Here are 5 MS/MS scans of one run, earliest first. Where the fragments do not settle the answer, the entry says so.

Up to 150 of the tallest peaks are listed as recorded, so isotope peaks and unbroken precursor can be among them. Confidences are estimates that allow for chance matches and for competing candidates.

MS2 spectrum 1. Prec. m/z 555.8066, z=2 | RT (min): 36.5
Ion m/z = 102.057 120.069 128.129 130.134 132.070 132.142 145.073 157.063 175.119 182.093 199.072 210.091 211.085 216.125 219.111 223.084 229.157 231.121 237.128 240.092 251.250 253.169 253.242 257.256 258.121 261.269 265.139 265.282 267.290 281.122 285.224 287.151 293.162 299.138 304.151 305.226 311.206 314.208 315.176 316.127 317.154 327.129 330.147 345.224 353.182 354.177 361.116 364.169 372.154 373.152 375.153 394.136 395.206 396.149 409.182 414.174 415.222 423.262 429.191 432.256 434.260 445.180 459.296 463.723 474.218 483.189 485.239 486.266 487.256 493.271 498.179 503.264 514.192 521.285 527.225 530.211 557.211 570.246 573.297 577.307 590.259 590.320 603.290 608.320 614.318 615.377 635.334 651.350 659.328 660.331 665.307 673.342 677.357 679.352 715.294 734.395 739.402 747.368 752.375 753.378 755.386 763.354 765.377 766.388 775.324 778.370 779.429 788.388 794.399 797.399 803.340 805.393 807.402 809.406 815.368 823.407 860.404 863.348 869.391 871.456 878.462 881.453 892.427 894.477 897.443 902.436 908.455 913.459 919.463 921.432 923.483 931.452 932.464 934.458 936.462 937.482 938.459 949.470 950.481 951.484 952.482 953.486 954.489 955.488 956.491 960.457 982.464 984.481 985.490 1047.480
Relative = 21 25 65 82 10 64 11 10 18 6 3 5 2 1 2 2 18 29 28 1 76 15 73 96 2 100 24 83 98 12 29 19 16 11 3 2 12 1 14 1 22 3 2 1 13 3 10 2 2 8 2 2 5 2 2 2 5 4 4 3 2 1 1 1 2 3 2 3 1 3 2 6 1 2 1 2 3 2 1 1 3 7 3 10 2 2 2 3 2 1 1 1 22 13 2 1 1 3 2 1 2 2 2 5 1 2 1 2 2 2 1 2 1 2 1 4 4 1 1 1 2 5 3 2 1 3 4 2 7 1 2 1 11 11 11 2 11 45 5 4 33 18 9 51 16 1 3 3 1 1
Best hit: [TMTpro]-ESSASGLR
ID confidence: 90%
Modifications: a TMTpro tag on the N-terminus | Mass error: -1.3 ppm | Bond coverage: 7 of 7
Assignments: tag reporter 128.129, tag reporter 130.134, tag reporter 132.142, y1 175.119, y6-NH3^2+ 287.151, y3 345.224, y4-NH3 415.222, y4 432.256, b1 434.260, y5-NH3 486.266, b2 521.285, y6-NH3 573.297, y6 590.320, b3 608.320, y7 677.357, b4 679.352, b5 766.388, b6-H2O 805.393, b6 823.407

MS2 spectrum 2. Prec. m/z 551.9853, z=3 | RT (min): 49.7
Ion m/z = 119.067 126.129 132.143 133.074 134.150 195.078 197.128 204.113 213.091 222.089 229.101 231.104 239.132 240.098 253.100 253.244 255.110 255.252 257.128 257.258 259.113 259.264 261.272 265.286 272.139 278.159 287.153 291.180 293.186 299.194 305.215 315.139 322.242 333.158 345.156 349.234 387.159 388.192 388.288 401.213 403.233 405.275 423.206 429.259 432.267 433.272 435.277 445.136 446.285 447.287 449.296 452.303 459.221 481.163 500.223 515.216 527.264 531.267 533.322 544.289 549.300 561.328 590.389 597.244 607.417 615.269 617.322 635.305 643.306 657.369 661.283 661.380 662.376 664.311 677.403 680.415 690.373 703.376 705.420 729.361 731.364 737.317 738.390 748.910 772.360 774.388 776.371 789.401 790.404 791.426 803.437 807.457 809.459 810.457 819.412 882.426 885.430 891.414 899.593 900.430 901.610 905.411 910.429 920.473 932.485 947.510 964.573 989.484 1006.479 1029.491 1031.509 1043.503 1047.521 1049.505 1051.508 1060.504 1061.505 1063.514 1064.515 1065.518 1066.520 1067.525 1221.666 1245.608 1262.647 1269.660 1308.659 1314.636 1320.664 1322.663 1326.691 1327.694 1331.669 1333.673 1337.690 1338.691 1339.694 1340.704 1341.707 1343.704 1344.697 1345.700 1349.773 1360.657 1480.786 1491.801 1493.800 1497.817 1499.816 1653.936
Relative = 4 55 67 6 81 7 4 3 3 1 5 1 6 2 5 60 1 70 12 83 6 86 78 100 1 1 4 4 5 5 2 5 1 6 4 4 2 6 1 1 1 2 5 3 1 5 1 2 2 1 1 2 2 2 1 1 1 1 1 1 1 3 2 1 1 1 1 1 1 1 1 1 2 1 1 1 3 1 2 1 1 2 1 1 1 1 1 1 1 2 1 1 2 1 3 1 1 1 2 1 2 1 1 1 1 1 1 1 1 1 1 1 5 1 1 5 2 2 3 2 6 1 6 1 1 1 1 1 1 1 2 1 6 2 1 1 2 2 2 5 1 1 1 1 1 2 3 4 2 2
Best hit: [TMTpro]-QQEELDRK[TMTpro]
ID confidence: 90%
Modifications: a TMTpro tag on the N-terminus and a TMTpro tag on K8 | Mass error: -0.1 ppm | Bond coverage: 5 of 7
Assignments: tag reporter 126.129, tag reporter 132.143, tag reporter 134.150, tag ion 305.215, a1 405.275, b1 433.272, b2 561.328, y2-NH3 590.389, y2 607.417, a3 662.376, b3 690.373, y3-NH3 705.420, b4 819.412, y5 964.573, b6 1047.521, y7 1221.666, p 1653.936

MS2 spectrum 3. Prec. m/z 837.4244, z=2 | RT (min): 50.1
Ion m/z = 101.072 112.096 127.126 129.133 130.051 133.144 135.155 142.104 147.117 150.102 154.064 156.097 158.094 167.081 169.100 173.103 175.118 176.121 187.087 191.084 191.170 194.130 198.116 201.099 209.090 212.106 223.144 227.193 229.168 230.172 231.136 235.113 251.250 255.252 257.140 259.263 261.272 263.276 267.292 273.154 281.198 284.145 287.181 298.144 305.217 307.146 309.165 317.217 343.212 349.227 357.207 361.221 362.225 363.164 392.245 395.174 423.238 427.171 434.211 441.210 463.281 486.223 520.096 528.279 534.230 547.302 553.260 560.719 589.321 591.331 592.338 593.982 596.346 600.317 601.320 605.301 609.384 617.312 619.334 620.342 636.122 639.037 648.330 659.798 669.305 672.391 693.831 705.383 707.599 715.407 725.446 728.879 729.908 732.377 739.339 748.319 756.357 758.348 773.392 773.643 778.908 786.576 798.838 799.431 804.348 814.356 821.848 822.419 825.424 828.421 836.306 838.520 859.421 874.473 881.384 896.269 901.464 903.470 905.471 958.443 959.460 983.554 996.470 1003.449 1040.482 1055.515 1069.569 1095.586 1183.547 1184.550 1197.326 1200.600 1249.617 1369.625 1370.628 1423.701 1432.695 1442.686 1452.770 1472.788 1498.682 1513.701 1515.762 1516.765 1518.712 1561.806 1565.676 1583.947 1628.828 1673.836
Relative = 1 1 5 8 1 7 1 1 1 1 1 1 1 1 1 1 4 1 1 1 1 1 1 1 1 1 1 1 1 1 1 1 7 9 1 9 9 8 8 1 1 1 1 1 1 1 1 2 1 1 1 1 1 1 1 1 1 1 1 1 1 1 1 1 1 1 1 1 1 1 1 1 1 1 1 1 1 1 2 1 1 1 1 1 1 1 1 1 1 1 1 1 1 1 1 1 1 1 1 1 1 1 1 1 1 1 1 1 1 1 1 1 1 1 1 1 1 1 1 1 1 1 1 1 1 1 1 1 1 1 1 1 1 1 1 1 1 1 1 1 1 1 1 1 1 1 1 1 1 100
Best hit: [TMTpro]-GEGAPGQPAEDSVR
ID confidence: 60%
Runners-up: anything else, 40%
Assignments: immonium Q 101.072, tag reporter 127.126, tag reporter 129.133, tag reporter 133.144, tag reporter 135.155, y1-NH3 158.094, y1 175.118, y1 isotope 176.121, tag ion 305.217, y3-H2O 343.212, y3 361.221, y3 isotope 362.225, a2 463.281, y5 605.301, b4 619.334, b4 isotope 620.342, y7-NH3 756.357, y7 773.392, p-H2O^2+ 828.421, b7 901.464, y9 958.443, y10 1055.515, b9 1069.569, y12 1183.547, y12 isotope 1184.550, p 1673.836

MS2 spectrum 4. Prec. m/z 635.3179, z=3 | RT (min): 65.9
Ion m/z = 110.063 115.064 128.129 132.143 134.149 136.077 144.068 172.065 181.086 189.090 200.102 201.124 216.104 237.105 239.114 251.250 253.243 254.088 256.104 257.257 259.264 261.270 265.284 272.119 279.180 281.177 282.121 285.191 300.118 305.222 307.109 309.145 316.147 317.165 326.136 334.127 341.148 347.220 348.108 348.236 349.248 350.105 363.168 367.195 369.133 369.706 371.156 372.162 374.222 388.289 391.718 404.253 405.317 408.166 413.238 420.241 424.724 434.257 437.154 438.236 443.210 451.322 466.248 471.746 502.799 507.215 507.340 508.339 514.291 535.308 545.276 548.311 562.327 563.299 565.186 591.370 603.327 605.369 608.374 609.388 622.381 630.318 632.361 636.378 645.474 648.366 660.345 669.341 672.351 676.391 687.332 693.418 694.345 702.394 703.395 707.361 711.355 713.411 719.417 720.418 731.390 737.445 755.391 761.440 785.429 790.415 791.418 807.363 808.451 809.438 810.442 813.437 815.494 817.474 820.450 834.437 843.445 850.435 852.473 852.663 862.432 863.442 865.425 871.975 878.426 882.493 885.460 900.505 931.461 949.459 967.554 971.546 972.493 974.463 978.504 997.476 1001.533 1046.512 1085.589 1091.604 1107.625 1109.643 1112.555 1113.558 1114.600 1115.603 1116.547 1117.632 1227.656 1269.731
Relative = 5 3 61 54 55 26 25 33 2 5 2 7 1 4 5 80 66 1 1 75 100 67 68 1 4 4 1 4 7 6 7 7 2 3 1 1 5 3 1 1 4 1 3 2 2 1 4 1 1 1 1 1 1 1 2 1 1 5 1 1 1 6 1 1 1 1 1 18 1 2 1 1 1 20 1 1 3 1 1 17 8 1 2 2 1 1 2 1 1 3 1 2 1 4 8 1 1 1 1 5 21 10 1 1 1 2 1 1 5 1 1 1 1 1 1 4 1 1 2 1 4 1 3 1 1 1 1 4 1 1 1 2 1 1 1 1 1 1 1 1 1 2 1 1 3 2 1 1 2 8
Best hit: [TMTpro]-EEPAMSM[Oxidation]DANGK[TMTpro]
ID confidence: 90%
Modifications: a TMTpro tag on the N-terminus, oxidation on M7 and a TMTpro tag on K12 | Mass error: +0.3 ppm | Bond coverage: 11 of 11
Assignments: tag reporter 128.129, tag reporter 132.143, tag reporter 134.149, y4^2+ 347.220, b1 434.257, y1 451.322, y2 508.339, a2 535.308, b2 563.299, y3-NH3 605.369, y3 622.381, a3 632.361, b3 660.345, y4-NH3 676.391, y4 693.418, a4 703.395, b4 731.390, y5 808.451, a5 834.437, b5 862.432, b5 isotope 863.442, b6-H2O 931.461, b6 949.459

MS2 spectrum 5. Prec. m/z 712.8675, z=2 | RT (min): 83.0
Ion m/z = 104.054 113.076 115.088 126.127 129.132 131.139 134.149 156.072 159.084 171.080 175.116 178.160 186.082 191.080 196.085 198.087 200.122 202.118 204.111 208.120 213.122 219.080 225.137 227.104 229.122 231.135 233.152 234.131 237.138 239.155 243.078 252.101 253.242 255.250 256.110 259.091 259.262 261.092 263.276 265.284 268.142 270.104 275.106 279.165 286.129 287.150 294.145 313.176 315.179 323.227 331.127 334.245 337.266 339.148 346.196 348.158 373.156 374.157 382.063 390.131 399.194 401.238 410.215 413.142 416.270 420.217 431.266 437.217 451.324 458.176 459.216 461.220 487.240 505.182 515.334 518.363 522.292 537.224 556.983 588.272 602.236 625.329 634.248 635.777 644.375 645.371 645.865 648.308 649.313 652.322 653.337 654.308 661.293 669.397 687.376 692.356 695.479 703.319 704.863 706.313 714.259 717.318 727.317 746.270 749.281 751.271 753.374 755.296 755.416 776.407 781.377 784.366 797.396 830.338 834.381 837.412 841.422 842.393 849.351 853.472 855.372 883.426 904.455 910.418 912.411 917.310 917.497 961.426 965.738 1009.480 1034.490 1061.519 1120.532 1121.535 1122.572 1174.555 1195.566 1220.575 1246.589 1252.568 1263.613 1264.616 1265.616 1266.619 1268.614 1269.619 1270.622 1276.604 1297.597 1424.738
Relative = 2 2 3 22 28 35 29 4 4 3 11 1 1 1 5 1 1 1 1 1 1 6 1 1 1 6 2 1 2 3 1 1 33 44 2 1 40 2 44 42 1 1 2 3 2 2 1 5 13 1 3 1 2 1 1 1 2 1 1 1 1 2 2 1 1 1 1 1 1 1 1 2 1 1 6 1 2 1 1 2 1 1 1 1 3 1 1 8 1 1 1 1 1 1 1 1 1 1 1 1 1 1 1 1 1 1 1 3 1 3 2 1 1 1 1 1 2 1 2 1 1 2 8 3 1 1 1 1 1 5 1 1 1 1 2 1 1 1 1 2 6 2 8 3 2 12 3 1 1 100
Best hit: [TMTpro]-TDMEEVIQR
ID confidence: 90%
Modifications: a TMTpro tag on the N-terminus | Mass error: -6.8 ppm | Bond coverage: 7 of 8
Assignments: immonium M 104.054, tag reporter 126.127, tag reporter 129.132, tag reporter 131.139, tag reporter 134.149, y1 175.116, y3 416.270, y4 515.334, y5 644.375, b3 652.322, y6-H2O 755.416, b4 781.377, y7 904.455, b5 910.418, b6 1009.480, b7 1122.572, p 1424.738

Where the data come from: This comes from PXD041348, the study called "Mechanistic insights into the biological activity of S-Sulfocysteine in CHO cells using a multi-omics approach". The analysed material came from Cricetulus griseus. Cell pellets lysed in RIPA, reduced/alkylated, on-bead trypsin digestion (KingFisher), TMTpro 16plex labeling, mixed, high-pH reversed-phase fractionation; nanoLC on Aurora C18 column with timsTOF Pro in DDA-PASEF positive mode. Recorded for this sample: run type: fraction series; strain: CHO-K1 GS; material: cells; extract: tryptic peptides, high pH reversed-phase fraction; fraction: fraction 1. Digestion protease: trypsin. Recorded on timsTOF Pro.